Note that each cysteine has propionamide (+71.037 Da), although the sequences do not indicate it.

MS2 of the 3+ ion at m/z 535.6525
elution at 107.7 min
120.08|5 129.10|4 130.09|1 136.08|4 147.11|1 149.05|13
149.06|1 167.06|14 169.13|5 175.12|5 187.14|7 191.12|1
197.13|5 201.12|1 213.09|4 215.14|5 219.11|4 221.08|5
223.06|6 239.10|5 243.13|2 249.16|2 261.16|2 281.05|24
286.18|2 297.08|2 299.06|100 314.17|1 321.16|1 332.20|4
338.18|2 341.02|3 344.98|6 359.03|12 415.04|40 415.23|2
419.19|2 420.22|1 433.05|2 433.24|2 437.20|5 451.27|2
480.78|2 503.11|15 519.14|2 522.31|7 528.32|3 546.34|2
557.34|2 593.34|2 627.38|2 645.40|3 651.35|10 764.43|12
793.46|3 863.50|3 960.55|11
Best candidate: TLAFLVPVLEALYR - high, 99%
Modifications: none
Elemental formula: C78H125N17O19
Monoisotopic mass: 1603.9338 Da
Precursor error: +1.2 ppm
Bond coverage: 12 of 13
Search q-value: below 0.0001
Protein match: Probable ATP-dependent RNA helicase DDX10 (DDX10, Q13206)
Protein positions: 120-133
Residues whose order the peaks leave open: T1-L2
Ion assignments:
  120.08 immonium F
  136.08 immonium Y
  175.12 y1+
  187.14 a2+
  197.13 b2-H2O+
  215.14 b2+
  286.18 b3+
  314.17 int(LEA)
  321.16 y2-NH3+
  332.20 int(LAF)
  338.18 y2+
  415.23 b4-H2O+
  433.24 b4+
  451.27 y3+
  480.78 y8++
  522.31 y4+
  528.32 b5-H2O+
  546.34 b5+
  627.38 b6-H2O+
  645.40 b6+
  651.35 y5+
  764.43 y6+
  863.50 y7+
  960.55 y8+

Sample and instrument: Sample: Homo sapiens. The sample was digested using trypsin. Run on Q Exactive HF, fragmented with HCD.